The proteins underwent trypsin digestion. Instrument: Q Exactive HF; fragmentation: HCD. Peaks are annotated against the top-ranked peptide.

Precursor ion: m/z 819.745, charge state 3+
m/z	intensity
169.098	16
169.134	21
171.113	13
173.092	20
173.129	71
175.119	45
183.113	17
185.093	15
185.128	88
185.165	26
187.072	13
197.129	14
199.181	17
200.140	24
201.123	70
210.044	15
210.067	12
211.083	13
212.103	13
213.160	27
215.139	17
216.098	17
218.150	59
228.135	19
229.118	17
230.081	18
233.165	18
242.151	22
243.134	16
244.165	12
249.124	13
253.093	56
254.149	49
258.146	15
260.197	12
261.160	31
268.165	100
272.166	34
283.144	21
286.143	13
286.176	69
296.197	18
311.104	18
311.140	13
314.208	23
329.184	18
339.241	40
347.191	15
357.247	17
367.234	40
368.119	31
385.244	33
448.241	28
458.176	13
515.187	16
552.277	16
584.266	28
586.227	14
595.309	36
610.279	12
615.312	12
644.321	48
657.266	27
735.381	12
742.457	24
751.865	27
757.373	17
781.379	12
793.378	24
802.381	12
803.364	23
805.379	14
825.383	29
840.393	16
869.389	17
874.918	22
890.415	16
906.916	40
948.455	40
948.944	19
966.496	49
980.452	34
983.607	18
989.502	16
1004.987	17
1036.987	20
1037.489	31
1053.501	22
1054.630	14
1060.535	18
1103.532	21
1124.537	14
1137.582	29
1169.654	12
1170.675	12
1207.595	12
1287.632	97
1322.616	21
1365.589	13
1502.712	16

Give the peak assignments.
- y2 +AK, 218.150
- y3 +E, 347.191
- y4 +T, 448.241
- y5 +F, 595.309
- y10, 966.496
- y11++ +H, 552.277
- y13 +PS, 1287.632
- y13++, 644.321
- y15 +SQ, 1502.712
- y15++, 751.865
- y16++ +M(+15.99), 825.383
- y17++ +Y, 906.916
- y18++ +F, 980.452
- y19++ +L, 1036.987
- b2 +IA, 185.128
- b3 +T, 286.176
- b4 +V, 385.244
- y2-H2O, 200.140
- y2-NH3, 201.123
- y3-H2O, 329.184
- y16-CH4SO++, 793.378
- y17-CH4SO++, 874.918
- y18-CH4SO++, 948.455
- y19-CH4SO++, 1004.987
- b3-H2O, 268.165
- b4-H2O, 367.234
- a4, 357.247
- int. GGT, 216.098
- int. GTV, 258.146
- int. TVL-H2O, 296.197
- int. TVL, 314.208
- int. FYM(+15.99), 458.176
- y19++ M+1, 1037.489

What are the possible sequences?
IATVLFYM(+15.99)SQPSHGGGTVFTEAK
Assignment confidence: 99%

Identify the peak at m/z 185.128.
At m/z 185.128 the ion is b2, which denotes the first 2 residues (IA), charge 1+.

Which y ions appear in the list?
y2, y3, y4, y5, y10, y11, y13, y15, y16, y17, y18 and y19.

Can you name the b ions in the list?
b2, b3 and b4.